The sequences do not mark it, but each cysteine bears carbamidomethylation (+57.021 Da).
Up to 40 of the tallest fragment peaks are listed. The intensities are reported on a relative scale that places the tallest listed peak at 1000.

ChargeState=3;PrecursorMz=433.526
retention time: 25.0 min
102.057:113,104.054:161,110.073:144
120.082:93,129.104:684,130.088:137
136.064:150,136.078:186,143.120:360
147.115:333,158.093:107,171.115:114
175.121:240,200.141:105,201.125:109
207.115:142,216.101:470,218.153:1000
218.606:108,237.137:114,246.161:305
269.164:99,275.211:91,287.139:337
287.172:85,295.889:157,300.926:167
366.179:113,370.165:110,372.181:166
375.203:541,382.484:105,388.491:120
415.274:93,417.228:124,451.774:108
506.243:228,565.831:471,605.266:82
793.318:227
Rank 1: AYRN(+0.98)GDDMEAR
Confidence: more likely than not
Fragment matches: 175.121 = y1, 246.161 = y2, 375.203 = y3, 506.243 = b4, 793.318 = b7, 158.093 = y1-NH3, 605.266 = y10-H2O++, 207.115 = a2, 102.057 = imm. E, 104.054 = imm. M, 136.078 = imm. Y

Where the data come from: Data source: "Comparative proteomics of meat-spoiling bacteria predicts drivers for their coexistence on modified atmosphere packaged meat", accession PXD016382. Conditions of this sample: material: bacterial cells; medium: meat simulation medium; time: exponential growth phase. The proteins were cleaved with trypsin. Mass spectrometer Q Exactive HF-X, fragmentation HCD.